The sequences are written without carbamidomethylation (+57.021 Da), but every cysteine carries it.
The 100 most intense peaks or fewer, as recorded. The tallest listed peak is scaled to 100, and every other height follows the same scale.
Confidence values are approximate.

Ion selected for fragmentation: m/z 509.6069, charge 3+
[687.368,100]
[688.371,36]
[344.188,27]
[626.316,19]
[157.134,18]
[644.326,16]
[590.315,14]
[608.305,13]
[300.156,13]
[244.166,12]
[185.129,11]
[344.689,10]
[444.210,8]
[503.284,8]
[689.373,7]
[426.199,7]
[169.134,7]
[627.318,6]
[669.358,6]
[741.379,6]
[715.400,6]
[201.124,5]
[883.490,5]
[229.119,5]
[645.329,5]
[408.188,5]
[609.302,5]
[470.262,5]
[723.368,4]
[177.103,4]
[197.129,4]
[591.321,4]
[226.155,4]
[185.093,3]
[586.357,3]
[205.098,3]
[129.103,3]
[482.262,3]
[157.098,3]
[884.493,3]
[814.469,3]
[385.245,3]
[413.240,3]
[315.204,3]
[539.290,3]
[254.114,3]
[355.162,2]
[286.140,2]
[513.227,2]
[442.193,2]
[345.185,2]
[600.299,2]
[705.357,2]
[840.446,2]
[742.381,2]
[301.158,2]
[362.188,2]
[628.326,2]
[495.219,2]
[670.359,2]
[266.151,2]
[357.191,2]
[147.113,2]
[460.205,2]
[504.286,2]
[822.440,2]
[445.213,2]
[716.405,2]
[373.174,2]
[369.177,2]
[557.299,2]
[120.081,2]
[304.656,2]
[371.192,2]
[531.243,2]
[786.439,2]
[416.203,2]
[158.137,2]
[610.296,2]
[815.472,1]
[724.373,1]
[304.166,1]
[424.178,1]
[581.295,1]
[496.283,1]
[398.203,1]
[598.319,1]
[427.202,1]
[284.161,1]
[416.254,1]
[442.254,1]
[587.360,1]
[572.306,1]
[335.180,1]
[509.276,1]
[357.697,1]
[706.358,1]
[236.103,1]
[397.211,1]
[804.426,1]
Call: ALDLGSSPVPSSTAPK (near certain)
Mods: none
Precursor mass error: +0.1 ppm
Explained intensity: 79%
Cleavages seen: 14 of 15
Residues the ladder does not order: A1-L2
Peak labels:
- y1, 147.113
- y2, 244.166
- y3, 315.204
- y4, 416.254
- y5, 503.284
- y6, 590.315
- y7, 687.368
- y7²⁺, 344.188
- y8, 786.439
- y9, 883.490
- b2, 185.129
- b3, 300.156
- b4, 413.240
- b5, 470.262
- b6, 557.299
- b7, 644.326
- b8, 741.379
- b9, 840.446
- y1-H2O, 129.103
- y2-H2O, 226.155
- y6-H2O, 572.306
- y7-H2O, 669.358
- y7-H2O²⁺, 335.180
- b7-H2O, 626.316
- b8-H2O, 723.368
- b9-H2O, 822.440
- a2, 157.134
- a4, 385.245
- internal SP-CO, 157.098
- internal PV-CO, 169.134
- internal SP, 185.093
- internal PV, 197.129
- internal LD-CO, 201.124
- internal LD, 229.119
- internal SPV-H2O, 266.151
- internal SPV, 284.161
- internal DLG, 286.140
- internal SSPV, 371.192
- internal DLGS, 373.174
- internal PSSTA, 444.210
- a2 M+1, 158.137
- b3 M+1, 301.158
- y7²⁺ M+1, 344.689
- internal PSSTA M+1, 445.213
- y5 M+1, 504.286
- y6 M+1, 591.321
- b7-H2O M+1, 627.318
- b7-H2O M+2, 628.326
- b7 M+1, 645.329
- y7-H2O M+1, 670.359
- y7 M+1, 688.371
- y7 M+2, 689.373
- b8-H2O M+1, 724.373
- b8 M+1, 742.381
- y9 M+1, 884.493

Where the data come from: Species sampled: Homo sapiens. Frag. method: HCD.